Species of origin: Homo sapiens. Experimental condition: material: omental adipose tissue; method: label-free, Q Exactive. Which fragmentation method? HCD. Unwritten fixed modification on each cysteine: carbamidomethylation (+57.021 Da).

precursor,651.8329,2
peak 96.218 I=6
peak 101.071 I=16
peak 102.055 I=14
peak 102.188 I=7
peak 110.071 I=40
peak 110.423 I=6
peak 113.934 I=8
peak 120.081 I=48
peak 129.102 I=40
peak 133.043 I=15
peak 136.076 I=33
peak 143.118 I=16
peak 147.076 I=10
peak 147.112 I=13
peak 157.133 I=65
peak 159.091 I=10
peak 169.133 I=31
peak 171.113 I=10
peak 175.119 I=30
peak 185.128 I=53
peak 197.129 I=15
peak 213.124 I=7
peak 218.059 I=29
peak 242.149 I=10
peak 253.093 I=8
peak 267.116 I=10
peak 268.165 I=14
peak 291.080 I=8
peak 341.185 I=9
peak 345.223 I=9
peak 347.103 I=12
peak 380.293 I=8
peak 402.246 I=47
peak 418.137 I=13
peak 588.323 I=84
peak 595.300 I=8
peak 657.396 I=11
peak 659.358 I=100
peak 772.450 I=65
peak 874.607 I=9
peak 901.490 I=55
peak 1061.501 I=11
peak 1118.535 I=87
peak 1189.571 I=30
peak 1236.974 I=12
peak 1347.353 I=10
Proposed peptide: LAGCELAWGVAR
Confidence: confident
Modifications: only the fixed ones
Intensity explained: 67%
Backbone bonds with an ion: 10 of 11
Protein: Perilipin-1 (PLIN1, O60240)
Location: 147-158
Fragment annotation: 175.119 (y1+), 345.223 (y3+), 402.246 (y4+), 588.323 (y5+), 659.358 (y6+), 772.450 (y7+), 901.490 (y8+), 1061.501 (y9+), 1118.535 (y10+), 1189.571 (y11+), 595.300 (y11++), 185.128 (b2+), 242.149 (b3+), 157.133 (a2+), 143.118 (int. VA-CO), 171.113 (int. VA), 218.059 (int. GC), 347.103 (int. GCE), 418.137 (int. AGCE), 102.055 (Imm-E), 133.043 (Imm-C(cam)), 159.091 (Imm-W)